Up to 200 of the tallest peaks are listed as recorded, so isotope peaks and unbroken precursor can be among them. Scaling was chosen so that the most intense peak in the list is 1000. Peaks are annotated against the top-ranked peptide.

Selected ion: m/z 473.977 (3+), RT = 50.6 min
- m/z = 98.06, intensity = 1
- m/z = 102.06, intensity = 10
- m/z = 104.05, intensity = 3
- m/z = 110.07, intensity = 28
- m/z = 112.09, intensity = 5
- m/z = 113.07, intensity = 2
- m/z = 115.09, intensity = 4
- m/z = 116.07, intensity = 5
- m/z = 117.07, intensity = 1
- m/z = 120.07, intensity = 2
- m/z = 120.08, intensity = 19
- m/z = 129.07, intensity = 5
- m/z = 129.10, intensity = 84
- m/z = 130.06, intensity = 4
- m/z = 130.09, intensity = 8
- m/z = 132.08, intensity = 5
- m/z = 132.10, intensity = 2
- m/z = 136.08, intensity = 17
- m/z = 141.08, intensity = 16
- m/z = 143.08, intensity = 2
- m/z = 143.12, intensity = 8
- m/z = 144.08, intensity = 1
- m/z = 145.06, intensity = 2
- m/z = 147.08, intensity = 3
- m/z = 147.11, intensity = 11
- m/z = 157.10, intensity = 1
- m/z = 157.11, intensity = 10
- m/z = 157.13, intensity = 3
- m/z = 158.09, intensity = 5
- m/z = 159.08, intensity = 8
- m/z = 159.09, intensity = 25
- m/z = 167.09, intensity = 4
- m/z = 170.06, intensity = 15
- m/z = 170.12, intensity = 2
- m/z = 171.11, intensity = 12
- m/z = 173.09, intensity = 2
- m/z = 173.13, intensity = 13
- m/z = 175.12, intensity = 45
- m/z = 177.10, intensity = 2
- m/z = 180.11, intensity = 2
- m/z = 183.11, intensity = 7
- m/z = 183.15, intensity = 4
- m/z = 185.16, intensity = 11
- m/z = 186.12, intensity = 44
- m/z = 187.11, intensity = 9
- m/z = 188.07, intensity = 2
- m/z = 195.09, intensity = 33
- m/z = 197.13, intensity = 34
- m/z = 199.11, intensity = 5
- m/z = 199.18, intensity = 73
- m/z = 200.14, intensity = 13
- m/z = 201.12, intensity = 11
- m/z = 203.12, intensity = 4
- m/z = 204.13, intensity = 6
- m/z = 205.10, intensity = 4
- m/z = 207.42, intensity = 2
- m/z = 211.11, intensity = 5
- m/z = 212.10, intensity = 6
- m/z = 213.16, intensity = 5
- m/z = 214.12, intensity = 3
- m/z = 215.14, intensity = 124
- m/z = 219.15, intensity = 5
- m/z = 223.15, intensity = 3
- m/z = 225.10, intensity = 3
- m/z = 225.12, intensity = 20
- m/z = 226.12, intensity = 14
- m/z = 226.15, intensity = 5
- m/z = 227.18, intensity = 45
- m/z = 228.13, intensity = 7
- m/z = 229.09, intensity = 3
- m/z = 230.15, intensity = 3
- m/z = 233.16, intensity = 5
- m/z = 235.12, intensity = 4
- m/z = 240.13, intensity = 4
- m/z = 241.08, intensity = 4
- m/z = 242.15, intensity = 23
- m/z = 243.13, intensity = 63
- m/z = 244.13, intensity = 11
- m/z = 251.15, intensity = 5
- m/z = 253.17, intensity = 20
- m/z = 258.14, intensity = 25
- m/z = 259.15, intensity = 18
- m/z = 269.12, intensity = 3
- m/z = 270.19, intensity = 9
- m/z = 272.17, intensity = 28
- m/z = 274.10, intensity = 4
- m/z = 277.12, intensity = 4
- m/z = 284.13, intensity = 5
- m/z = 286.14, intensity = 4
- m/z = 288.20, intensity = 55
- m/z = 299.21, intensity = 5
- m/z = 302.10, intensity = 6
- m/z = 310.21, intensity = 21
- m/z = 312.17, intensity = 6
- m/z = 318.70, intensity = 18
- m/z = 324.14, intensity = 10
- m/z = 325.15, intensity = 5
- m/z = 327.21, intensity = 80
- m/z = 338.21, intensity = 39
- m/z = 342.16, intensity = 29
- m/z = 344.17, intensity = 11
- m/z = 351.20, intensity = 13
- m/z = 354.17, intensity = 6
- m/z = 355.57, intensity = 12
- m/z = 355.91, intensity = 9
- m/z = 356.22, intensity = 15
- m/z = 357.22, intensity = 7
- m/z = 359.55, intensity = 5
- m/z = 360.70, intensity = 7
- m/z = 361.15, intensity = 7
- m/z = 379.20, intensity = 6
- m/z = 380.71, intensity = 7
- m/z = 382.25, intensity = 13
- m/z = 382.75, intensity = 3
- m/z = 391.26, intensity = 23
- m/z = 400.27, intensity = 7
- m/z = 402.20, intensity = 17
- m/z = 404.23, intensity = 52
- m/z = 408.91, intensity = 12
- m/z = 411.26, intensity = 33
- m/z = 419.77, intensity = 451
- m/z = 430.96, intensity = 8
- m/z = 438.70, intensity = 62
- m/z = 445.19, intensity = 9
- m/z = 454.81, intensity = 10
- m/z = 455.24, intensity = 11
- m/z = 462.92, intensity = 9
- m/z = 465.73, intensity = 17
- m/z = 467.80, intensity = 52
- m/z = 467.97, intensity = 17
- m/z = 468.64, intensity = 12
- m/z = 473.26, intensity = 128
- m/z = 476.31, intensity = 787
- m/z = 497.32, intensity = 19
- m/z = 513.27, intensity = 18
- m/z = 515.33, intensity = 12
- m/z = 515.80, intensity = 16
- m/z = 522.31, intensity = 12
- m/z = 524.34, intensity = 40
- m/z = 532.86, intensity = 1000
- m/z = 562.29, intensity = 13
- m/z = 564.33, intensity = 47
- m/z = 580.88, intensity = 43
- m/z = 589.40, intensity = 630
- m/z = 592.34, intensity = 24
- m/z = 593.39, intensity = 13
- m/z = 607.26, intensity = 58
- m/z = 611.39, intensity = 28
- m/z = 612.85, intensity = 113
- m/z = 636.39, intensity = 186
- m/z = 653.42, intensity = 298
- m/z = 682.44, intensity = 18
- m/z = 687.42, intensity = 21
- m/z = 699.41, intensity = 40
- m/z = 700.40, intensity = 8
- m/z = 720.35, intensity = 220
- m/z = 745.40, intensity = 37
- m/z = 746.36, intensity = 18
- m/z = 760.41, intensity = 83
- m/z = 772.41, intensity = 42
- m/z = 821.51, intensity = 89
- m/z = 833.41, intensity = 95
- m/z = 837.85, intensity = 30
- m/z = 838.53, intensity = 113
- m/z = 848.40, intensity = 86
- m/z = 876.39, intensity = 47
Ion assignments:
175.12	y1
272.17	y2
653.42	y5
327.21	y5^2
391.26	y6^2
419.77	y7^2
476.31	y8^2
532.86	y9^2
355.57	y9^3
589.40	y10^2
243.13	b2
356.22	b3
157.11	y1-18
158.09	y1-17
636.39	y5-17
318.70	y5-17^2
821.51	y7-17
411.26	y7-17^2
467.80	y8-17^2
524.34	y9-17^2
580.88	y10-17^2
225.12	b2-18
338.21	b3-18
102.06	a1
215.14	a2
467.97	parent-18^3
143.12	LG-28 internal
171.11	LG internal
186.12	GK internal
199.18	LI-28 internal
226.15	KP internal
227.18	LI internal
299.21	LGK internal
112.09	imm. R-17
355.91	y9^3 M+1
Best match: ELILLGKPKRPR (confidence 99%)
PTMs: none
Theoretical neutral mass: 1418.9086 Da
Share of listed intensity explained: 64%
Bonds covered: 8 of 11
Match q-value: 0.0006
Protein: Transcription factor A, mitochondrial (Tfam, P40630)
Position in protein: 147-158
Taxon: Mus musculus
Precursor neutral mass: 1418.909 Da
Stretches of unproven order: E1-L2, P8-R10

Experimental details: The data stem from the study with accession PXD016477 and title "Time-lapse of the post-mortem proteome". Sample species: Mus musculus. Sample details: strain: CBB6F1; material: mandible (dentary); genotype: wild type; treatment: post-mortem at 21 °C; time: 24 h post-mortem. Cleaved with trypsin. Instrument | Q Exactive.